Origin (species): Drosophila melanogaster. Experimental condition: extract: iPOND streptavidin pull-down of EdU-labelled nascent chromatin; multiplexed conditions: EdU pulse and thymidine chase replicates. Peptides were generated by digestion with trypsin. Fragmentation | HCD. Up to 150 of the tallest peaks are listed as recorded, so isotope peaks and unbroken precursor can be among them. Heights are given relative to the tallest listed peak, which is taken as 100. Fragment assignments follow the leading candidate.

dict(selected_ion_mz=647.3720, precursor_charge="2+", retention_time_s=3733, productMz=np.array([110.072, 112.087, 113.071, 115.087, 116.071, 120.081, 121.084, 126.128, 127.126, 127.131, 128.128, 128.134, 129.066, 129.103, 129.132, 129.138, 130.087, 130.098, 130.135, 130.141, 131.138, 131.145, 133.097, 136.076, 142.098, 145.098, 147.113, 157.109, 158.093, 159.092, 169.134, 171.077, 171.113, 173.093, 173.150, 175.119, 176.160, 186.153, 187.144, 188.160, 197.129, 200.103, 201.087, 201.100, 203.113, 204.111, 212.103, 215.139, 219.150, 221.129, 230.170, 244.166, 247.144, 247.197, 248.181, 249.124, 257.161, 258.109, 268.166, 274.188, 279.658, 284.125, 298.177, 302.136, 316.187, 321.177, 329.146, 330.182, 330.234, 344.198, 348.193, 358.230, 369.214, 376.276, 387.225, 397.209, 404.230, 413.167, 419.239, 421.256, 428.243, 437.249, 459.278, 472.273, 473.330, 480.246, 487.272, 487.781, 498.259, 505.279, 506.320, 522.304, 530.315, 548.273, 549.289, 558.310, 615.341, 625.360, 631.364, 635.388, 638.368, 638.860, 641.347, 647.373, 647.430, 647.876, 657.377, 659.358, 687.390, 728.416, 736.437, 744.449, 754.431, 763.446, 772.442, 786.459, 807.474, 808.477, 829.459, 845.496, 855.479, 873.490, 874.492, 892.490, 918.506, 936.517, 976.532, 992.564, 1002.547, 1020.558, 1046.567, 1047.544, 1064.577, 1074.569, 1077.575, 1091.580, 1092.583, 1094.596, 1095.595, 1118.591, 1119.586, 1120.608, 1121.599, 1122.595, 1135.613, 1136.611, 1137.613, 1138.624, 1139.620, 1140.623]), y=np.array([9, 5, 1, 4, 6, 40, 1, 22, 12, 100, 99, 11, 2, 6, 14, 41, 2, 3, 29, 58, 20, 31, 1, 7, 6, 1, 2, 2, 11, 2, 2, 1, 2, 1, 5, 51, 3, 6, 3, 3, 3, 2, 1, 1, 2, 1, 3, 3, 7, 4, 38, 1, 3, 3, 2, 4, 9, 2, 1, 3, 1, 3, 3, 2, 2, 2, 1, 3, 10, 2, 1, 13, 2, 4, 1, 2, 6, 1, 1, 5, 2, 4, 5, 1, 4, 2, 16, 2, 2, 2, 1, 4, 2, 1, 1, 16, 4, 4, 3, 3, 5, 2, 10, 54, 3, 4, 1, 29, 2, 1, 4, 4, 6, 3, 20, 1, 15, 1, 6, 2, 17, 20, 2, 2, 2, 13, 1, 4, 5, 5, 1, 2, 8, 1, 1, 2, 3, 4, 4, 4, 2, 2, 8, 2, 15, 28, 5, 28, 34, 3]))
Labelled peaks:
y1	175.119
y2	274.188
y3	421.256
y4	522.304
y5	635.388
y6	736.437
y7	807.474
y8	936.517
b1	358.230
b2	487.272
b3	558.310
b4	659.358
b5	772.442
b6	873.490
b7	1020.558
y1-H2O	157.109
y1-NH3	158.093
y2-NH3	257.161
y3-NH3	404.230
y4-NH3	505.279
y8-H2O	918.506
b4-H2O	641.347
b5-H2O	754.431
b6-H2O	855.479
b7-H2O	1002.547
a1	330.234
a2	459.278
a3	530.315
a4	631.364
a5	744.449
a6	845.496
a7	992.564
p-H2O++	638.368
p-NH3++	638.860
p++	647.373
internal AT-CO	145.098
internal AT	173.093
internal TL-CO	187.144
internal TL-H2O	197.129
internal EA	201.087
internal TL	215.139
internal FV-CO	219.150
internal TF-CO	221.129
internal FV	247.144
internal TF	249.124
internal EAT-H2O	284.125
internal TLT-H2O	298.177
internal EAT	302.136
internal TLT	316.187
internal TFV-H2O	330.182
internal TFV	348.193
internal ATLT	387.225
imm(R-NH3)	112.087
imm(F)	120.081
whole tag	230.170
reporter ion	126.128
reporter ion	127.126
reporter ion	127.131
reporter ion	128.128
reporter ion	128.134
reporter ion	129.132
reporter ion	129.138
reporter ion	130.135
reporter ion	130.141
reporter ion	131.138
reporter ion	131.145
imm(F) M+1	121.084
p++ M+1	647.876
y7 M+1	808.477
b6 M+1	874.492
Putative IDs:
1) (tmt)-QEATLTFVR, probability 99%
Monoisotopic mass: 1292.7291 Da
Matched intensity: 75%
Cleavages seen: 8 of 8
Protein match: Glucosidase 2 subunit beta (GCS2beta, Q9VJD1)
Location: 231-239
Protein's organism: Drosophila melanogaster
Observed mass: 1292.729 Da